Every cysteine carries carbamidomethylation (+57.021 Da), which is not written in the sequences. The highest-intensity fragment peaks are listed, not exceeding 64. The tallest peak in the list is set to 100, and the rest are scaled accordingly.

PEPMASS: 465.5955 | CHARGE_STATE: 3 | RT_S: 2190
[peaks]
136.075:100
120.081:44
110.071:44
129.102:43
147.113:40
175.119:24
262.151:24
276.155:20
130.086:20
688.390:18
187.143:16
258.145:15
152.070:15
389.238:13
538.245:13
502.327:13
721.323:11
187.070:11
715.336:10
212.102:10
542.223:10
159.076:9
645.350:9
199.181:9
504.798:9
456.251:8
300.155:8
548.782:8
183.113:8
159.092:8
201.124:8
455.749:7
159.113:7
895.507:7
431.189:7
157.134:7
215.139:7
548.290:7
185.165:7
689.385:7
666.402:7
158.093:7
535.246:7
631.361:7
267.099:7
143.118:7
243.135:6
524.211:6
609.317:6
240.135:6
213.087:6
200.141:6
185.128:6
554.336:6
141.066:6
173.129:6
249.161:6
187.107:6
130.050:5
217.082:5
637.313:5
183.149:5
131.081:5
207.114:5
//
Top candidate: ASEVLTQHLLQR
Reliability: confident
Formula: C60H103N19O19 | Theoretical neutral mass: 1393.7678 Da | Precursor mass error: -2.2 ppm | Backbone bonds with an ion: 6 of 11 | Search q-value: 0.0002 | Source protein: Uncharacterized protein C15orf61 homolog (Q0VG49) | Location: 32-43 | Measured neutral mass: 1393.765 Da
Assigned peaks:
mz,ion
110.07,immonium H
175.12,y1
159.08,b2
504.80,y8++
895.51,y7
666.40,y5
158.09,y1-NH3
554.34,y9++
141.07,b2-H2O
131.08,a2

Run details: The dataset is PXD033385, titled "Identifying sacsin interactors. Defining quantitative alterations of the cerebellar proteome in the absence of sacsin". Organisms in this study: Homo sapiens and Mus musculus. Sample details: strain: C57BL/6; material: cerebellum; genotype: Sacs knockout; extract: whole tissue lysate (8 M urea); method: Orbitrap Exploris 480. Proteins were digested with trypsin. The fragments were produced by HCD.